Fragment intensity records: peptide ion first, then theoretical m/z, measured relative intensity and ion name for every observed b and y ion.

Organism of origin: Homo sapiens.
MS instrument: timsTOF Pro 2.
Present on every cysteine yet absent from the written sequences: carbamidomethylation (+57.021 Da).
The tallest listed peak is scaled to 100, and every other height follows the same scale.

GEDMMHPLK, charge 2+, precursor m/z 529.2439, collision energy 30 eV
911.375; 17.65 [b8],
871.416; 36.60 [y7],
798.291; 7.19 [b7],
756.390; 25.49 [y6],
701.238; 7.19 [b6],
625.349; 26.81 [y5],
564.179; 16.99 [b5],
494.309; 20.91 [y4],
357.250; 100.00 [y3],
302.098; 20.26 [b3],
260.197; 37.26 [y2]

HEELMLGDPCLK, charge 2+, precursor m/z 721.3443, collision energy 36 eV
1304.622; 8.11 [y11],
1175.580; 15.44 [y10],
1046.537; 16.60 [y9],
933.453; 10.04 [y8],
925.408; 24.71 [b8],
810.381; 3.86 [b7],
802.413; 12.74 [y7],
753.360; 4.63 [b6],
689.329; 18.15 [y6],
640.276; 33.20 [b5],
632.307; 3.86 [y5],
517.280; 100.00 [y4],
509.235; 48.66 [b4],
420.228; 11.58 [y3],
396.151; 36.67 [b3],
267.109; 10.42 [b2],
260.197; 25.49 [y2]

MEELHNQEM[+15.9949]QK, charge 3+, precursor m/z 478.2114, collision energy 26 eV
930.410; 9.01 [y7],
882.377; 18.85 [b7],
793.351; 46.73 [y6],
754.319; 25.42 [b6],
679.308; 45.09 [y5],
651.293; 66.41 [y10++],
643.761; 32.79 [b10++],
640.276; 20.50 [b5],
586.772; 68.02 [y9++],
551.249; 55.76 [y4],
522.251; 34.42 [y8++],
506.214; 12.29 [b8++],
465.709; 100.00 [y7++],
422.207; 36.06 [y3],
275.171; 36.06 [y2],
261.090; 37.70 [b2]

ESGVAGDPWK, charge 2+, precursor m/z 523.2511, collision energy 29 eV
916.452; 20.79 [y9],
829.420; 45.04 [y8],
772.399; 20.79 [y7],
673.330; 90.09 [y6],
616.257; 24.26 [b7],
602.293; 49.00 [y5],
545.272; 22.78 [y4],
444.209; 10.89 [b5],
430.245; 100.00 [y3],
373.172; 11.88 [b4],
333.192; 22.78 [y2],
274.103; 24.76 [b3],
217.082; 25.24 [b2]

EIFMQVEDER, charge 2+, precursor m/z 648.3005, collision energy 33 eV
906.399; 19.01 [y7],
775.358; 50.39 [y6],
748.370; 38.84 [b6],
649.301; 8.26 [b5],
647.299; 10.74 [y5],
548.231; 38.84 [y4],
521.243; 34.72 [b4],
419.188; 33.89 [y3],
390.202; 100.00 [b3],
304.162; 23.96 [y2],
243.134; 38.84 [b2]

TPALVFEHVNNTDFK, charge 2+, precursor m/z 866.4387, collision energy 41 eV
1250.580; 27.15 [y10],
1222.621; 16.66 [b11],
1108.579; 7.41 [b10],
1103.512; 30.86 [y9],
994.536; 29.64 [b9],
974.469; 22.22 [y8],
895.467; 7.41 [b8],
837.410; 38.28 [y7],
758.408; 48.75 [b7],
738.342; 44.43 [y6],
629.366; 30.25 [b6],
624.299; 40.75 [y5],
510.256; 30.86 [y4],
482.297; 74.71 [b5],
409.208; 74.07 [y3],
383.229; 50.63 [b4],
294.181; 100.00 [y2],
270.145; 38.89 [b3]

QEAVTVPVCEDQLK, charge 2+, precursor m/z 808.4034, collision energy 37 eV
1287.661; 14.28 [y11],
1188.593; 53.56 [y10],
1087.545; 41.67 [y9],
988.477; 100.00 [y8],
891.424; 27.39 [y7],
792.356; 27.39 [y6],
725.383; 27.39 [b7],
632.325; 45.24 [y5],
628.330; 33.33 [b6],
529.262; 25.00 [b5],
503.282; 11.90 [y4],
428.214; 53.56 [b4],
388.255; 38.09 [y3],
329.146; 58.35 [b3],
260.197; 25.00 [y2],
258.108; 51.17 [b2]

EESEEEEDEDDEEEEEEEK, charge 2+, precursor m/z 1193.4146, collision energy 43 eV
1280.465; 35.82 [y10],
1165.438; 31.35 [y9],
1050.411; 56.74 [y8],
977.322; 16.42 [b8],
921.368; 16.42 [y7],
792.326; 31.35 [y6],
733.252; 14.93 [b6],
663.283; 47.75 [y5],
604.210; 38.79 [b5],
534.241; 56.74 [y4],
475.167; 65.67 [b4],
405.198; 100.00 [y3],
346.124; 76.12 [b3],
259.092; 79.10 [b2]

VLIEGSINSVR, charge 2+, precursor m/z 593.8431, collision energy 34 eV
1087.611; 10.31 [y10],
974.527; 37.67 [y9],
861.442; 98.63 [y8],
732.400; 100.00 [y7],
675.378; 60.11 [y6],
588.346; 17.04 [y5],
475.262; 21.08 [y4],
455.286; 26.90 [b4],
361.219; 20.18 [y3],
326.244; 46.63 [b3],
213.160; 4.93 [b2]

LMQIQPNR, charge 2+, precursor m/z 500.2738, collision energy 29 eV
886.456; 10.68 [y7],
755.416; 100.00 [y6],
627.357; 57.28 [y5],
514.273; 91.26 [y4],
486.274; 16.99 [b4],
386.215; 61.18 [y3],
373.190; 42.72 [b3],
289.162; 12.62 [y2],
245.132; 21.85 [b2]

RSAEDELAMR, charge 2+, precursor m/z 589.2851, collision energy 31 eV
1021.462; 35.13 [y9],
1003.451; 31.08 [b9],
934.430; 32.42 [y8],
872.411; 44.60 [b8],
801.374; 13.51 [b7],
734.350; 83.79 [y6],
688.290; 48.66 [b6],
619.323; 94.58 [y5],
559.247; 100.00 [b5],
490.281; 29.74 [y4],
444.220; 55.42 [b4],
377.197; 39.18 [y3],
306.159; 86.47 [y2]